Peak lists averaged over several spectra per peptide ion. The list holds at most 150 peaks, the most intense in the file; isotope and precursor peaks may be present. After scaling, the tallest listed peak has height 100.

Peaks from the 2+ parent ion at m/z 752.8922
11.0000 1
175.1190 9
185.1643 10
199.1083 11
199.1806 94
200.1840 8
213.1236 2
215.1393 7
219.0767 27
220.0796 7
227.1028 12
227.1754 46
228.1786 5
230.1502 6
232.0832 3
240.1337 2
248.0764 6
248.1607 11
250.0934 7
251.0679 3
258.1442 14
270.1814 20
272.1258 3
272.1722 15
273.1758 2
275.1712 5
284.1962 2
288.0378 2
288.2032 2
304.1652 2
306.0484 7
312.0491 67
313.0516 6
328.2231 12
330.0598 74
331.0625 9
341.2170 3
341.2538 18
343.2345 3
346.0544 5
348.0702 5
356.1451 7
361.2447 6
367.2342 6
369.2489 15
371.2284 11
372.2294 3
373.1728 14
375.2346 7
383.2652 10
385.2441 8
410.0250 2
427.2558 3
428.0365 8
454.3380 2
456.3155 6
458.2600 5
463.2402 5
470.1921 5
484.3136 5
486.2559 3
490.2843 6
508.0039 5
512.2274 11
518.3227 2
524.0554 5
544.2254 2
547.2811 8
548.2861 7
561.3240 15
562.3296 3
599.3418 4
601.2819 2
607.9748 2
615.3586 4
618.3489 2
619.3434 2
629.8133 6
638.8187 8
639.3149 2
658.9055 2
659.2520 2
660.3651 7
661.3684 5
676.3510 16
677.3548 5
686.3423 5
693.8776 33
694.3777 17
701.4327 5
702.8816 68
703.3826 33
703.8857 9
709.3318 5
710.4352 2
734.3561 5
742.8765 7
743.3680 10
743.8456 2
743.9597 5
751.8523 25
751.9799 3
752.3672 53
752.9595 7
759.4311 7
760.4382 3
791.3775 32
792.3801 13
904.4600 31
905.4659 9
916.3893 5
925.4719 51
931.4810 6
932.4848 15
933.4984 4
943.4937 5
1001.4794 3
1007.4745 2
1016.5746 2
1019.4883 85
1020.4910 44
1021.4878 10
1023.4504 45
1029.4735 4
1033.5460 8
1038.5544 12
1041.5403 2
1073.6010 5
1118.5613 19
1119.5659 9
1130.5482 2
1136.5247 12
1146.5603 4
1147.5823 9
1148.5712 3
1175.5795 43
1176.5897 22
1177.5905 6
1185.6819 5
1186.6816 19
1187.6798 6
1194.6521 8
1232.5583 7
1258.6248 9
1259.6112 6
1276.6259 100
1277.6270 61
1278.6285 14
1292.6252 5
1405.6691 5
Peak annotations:
175.1190  y1
288.2032  y2
1023.4504  y8
512.2274  y8^2
1136.5247  y9
1292.6252  y11
270.1814  b3
369.2489  b4
925.4719  y8-H3PO4
463.2402  y8-H3PO4^2
1038.5544  y9-H3PO4
1194.6521  y11-H3PO4
185.1643  a2
341.2538  a4
Peptide: LVGVIPEDQS[Phospho]VLR (prob. 99%)
Cleavages seen: 6 of 12 | Protein: Septum site-determining protein MinD (minD, P0AEZ3) | Species: Escherichia coli

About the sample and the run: organism=Escherichia coli. Peptides were fragmented with HCD.